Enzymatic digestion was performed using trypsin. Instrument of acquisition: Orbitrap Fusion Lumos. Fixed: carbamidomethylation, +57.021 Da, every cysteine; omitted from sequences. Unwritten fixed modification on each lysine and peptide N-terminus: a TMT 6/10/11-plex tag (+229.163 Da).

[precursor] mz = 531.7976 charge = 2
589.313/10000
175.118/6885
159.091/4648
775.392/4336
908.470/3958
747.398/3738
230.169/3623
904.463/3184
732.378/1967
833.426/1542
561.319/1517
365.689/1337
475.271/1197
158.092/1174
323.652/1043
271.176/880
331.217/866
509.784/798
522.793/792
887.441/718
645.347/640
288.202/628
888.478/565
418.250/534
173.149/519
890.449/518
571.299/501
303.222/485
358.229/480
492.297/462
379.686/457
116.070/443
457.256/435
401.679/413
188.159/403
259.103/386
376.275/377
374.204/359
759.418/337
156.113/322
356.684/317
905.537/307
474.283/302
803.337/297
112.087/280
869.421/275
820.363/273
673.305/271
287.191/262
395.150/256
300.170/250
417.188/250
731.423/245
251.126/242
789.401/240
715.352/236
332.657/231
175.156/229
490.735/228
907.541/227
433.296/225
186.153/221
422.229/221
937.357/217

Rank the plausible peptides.
TSGNWLR
Est. probability: 98%

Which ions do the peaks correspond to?
* 112.087 = R-NH3 immonium
* 158.092 = y1-NH3
* 159.091 = W immonium
* 175.118 = y1
* 230.169 = whole tag
* 259.103 = int SGN
* 271.176 = y2-NH3
* 288.202 = y2
* 300.170 = int WL
* 303.222 = a1
* 331.217 = b1
* 418.250 = b2
* 457.256 = b3-H2O
* 474.283 = y3
* 475.271 = b3
* 522.793 = precursor-H2O²⁺
* 561.319 = a4
* 571.299 = b4-H2O
* 589.313 = b4
* 645.347 = y5
* 715.352 = y6-NH3
* 732.378 = y6
* 747.398 = a5
* 775.392 = b5
* 888.478 = b6

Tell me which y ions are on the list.
y1, y2, y3, y5 and y6.

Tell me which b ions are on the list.
b1, b2, b3, b4, b5 and b6.